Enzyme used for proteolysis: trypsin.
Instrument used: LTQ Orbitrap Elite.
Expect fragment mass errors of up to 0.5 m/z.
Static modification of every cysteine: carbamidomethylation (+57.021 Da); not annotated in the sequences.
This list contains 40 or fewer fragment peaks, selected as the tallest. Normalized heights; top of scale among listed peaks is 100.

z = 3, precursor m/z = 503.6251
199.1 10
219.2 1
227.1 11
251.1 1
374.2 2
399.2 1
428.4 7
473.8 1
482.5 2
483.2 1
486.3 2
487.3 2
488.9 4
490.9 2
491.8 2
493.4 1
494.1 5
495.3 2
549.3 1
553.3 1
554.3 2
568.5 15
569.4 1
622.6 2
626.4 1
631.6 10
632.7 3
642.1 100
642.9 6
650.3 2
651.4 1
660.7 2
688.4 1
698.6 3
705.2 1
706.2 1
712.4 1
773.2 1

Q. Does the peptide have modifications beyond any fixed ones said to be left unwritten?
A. No modification to report.

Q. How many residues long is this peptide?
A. The peptide is 13 residues long.

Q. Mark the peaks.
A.
a2 199.1
b2 227.1
y11^3 428.4
y10^2 568.5
y11^2 642.1
y6 650.3
y12^2 698.6

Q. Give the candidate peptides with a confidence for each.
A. {"LIFPLQFPPATHK": "very high, 99%"}

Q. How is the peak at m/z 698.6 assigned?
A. m/z 698.6, ion y12^2, the last 12 residues (IFPLQFPPATHK), charge 2+.

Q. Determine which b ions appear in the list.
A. b2.

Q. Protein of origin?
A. Methyltransferase (Tb11.02.2710, Q385R2), residues 765 to 777.

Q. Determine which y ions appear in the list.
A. y6, y10, y11 and y12.